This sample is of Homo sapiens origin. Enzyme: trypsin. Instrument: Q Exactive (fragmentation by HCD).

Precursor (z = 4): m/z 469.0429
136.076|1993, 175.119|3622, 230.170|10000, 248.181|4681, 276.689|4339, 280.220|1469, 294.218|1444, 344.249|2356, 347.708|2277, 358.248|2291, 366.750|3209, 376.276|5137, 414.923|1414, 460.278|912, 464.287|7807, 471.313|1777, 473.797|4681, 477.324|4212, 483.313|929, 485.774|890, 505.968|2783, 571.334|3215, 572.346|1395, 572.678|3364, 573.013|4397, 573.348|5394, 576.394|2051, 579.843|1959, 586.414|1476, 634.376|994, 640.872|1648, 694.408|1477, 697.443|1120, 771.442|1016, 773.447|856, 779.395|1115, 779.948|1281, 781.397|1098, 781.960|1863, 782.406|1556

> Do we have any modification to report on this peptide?
Yes; a TMT 6/10/11-plex tag on the N-terminus, a TMT 6/10/11-plex tag on K1 and a TMT 6/10/11-plex tag on K10.

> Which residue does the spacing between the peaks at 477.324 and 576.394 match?
It works out to 99.070, which fits valine (V) (residue mass 99.068).

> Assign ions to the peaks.
230.17 cleaved tag
464.29 b4++
376.28 y1+
473.80 y6++
477.32 y2+
571.33 b6++
366.75 y4++
358.25 b2++
576.39 y3+
579.84 y8++
640.87 b7-NH3++
294.22 b1++

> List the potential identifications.
[+229.1629]-K[+229.1629]QPDVDRVTK[+229.1629]
Estimated confidence: 99%

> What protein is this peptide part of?
Microtubule-actin cross-linking factor 1, isoforms 6/7 (MACF1, O94854), residues 3060 to 3069.